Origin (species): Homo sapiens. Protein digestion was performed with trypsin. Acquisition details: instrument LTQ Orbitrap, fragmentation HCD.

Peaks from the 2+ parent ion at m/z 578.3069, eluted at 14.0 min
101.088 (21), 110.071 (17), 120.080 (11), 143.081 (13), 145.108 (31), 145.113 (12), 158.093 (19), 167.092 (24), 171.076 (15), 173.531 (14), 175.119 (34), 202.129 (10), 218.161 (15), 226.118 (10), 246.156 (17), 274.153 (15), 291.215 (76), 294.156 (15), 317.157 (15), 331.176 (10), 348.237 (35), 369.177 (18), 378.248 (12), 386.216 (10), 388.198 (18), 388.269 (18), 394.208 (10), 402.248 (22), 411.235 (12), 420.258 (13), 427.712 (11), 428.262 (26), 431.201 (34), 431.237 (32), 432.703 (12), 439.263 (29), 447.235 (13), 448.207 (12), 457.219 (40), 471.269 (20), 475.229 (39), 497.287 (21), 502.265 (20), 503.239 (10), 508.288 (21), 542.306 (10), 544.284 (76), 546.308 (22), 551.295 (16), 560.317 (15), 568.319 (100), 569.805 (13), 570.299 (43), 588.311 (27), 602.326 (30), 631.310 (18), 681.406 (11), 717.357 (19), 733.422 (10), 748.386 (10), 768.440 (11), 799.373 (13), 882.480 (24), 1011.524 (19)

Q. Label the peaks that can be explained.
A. 175.12 y1, 246.16 y2, 471.27 y4, 568.32 y5, 681.41 y6, 768.44 y7, 882.48 y9, 274.15 b1, 331.18 b2, 388.20 b3, 475.23 b4, 588.31 b5, 158.09 y1-NH3, 551.30 y5-NH3, 457.22 b4-H2O, 570.30 b5-H2O, 447.24 a4, 560.32 a5, 569.81 parent-NH3^2+, 394.21 internal PPQA, 145.11 intact tag

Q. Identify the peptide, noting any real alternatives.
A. (+144.10)-EGGSLPPQAR
Certainty: probable, 90%

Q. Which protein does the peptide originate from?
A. Basement membrane-specific heparan sulfate proteoglycan core protein (HSPG2, P98160), residues 1992 to 2001.

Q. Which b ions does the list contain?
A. b1, b2, b3, b4 and b5.